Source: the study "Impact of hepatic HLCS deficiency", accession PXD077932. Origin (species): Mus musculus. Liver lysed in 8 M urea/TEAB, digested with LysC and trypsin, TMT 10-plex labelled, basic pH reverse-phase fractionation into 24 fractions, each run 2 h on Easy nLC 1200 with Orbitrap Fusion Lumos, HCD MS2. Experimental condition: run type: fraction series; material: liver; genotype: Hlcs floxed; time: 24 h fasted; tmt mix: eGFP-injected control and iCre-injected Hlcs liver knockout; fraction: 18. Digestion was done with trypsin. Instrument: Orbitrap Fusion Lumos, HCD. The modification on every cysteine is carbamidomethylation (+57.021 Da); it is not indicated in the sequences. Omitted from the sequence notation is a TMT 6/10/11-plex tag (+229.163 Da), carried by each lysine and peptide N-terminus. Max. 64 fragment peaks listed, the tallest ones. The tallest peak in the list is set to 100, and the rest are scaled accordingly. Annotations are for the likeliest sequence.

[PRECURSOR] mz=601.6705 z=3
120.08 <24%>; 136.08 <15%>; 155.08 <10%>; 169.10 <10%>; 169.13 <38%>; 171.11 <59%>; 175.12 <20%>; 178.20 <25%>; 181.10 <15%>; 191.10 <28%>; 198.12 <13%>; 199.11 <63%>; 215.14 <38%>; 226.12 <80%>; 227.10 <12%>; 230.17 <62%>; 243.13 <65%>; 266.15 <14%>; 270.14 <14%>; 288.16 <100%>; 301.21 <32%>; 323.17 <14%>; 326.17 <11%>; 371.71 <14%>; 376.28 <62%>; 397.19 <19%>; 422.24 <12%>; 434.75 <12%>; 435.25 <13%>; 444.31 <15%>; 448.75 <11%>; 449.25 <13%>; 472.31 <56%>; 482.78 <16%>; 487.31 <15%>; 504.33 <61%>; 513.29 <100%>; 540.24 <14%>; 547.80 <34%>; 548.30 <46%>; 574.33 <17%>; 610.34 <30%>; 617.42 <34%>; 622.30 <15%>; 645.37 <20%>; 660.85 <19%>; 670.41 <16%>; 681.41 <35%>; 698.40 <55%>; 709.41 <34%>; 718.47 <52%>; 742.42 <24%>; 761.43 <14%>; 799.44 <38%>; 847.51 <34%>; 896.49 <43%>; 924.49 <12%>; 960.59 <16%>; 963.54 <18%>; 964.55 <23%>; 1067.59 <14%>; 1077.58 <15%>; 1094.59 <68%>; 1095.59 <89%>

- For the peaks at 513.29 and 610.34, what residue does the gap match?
  Peak-to-peak difference 97.05; matches proline (P), residue mass 97.05.

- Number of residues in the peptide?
  Residue count: 16.

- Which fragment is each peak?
  175.12 -> y1, 574.33 -> y5, 645.37 -> y6, 742.42 -> y7, 371.71 -> y7²⁺, 799.44 -> y8, 896.49 -> y9, 448.75 -> y9²⁺, 1094.59 -> y11, 547.80 -> y11²⁺, 301.21 -> b1, 513.29 -> b3, 610.34 -> b4, 709.41 -> b5, 681.41 -> a5, 226.12 -> int. GPA, 323.17 -> int. PGPA, 230.17 -> cleaved tag, 548.30 -> y11²⁺ 13C, 1095.59 -> y11 13C

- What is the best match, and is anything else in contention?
  * APDPVPTPGPASAQLR	99%

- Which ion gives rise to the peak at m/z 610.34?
  m/z 610.34: b4, the first 4 residues (APDP), charge 1+.

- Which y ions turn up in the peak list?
  y1, y5, y6, y7, y8, y9 and y11.

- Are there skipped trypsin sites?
  No, none.